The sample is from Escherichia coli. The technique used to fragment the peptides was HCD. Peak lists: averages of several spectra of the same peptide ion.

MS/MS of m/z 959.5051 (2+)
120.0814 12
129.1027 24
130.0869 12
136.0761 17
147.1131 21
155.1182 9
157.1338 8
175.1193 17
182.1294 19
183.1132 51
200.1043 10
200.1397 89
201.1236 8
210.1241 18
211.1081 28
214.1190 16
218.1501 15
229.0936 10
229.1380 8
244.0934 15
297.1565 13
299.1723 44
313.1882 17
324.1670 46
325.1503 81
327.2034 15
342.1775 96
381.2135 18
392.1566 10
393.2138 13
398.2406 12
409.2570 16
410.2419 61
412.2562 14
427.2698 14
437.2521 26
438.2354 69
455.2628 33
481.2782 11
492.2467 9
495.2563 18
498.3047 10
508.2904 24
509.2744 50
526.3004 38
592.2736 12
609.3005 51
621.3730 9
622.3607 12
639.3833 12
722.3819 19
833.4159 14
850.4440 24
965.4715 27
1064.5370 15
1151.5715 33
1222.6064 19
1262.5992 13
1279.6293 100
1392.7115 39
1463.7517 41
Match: QVNIAIGASVDQINNYAK
Confidence: confident
Molecular formula: C83H136N24O28
Monoisotopic mass: 1916.9956 Da
Intensity explained: 84%
Protein match: Flagellar hook-associated protein 1 (flgK, P33235)
Residues: 157-174
Species: Escherichia coli
Order taken from the database: Q1-N3
Peak labels: {"y1-H2O": 129.10, "y1-NH3": 130.09, "Y immonium": 136.08, "y1": 147.11, "a2": 200.14, "y2-NH3": 201.12, "b2-H2O": 210.12, "b2-NH3": 211.11, "VN internal": 214.12, "y2": 218.15, "NN internal": 229.09, "DQ internal": 244.09, "NIA internal": 299.17, "AIGA internal": 313.19, "b3-H2O": 324.17, "b3-NH3": 325.15, "VNI internal": 327.20, "b3": 342.18, "y3": 381.21, "NNY internal": 392.16, "VNIA internal": 398.24, "NIAI internal": 412.26, "a4": 427.27, "b4-H2O": 437.25, "b4-NH3": 438.24, "b4": 455.26, "y4": 495.26, "a5": 498.30, "b5-H2O": 508.29, "b5-NH3": 509.27, "b5": 526.30, "y5-NH3": 592.27, "y5": 609.30, "b6-H2O": 621.37, "b6-NH3": 622.36, "b6": 639.38, "y6": 722.38, "y7-NH3": 833.42, "y7": 850.44, "y8": 965.47, "y9": 1064.54, "y10": 1151.57, "y11": 1222.61, "y12-NH3": 1262.60, "y12": 1279.63, "y13": 1392.71, "y14": 1463.75}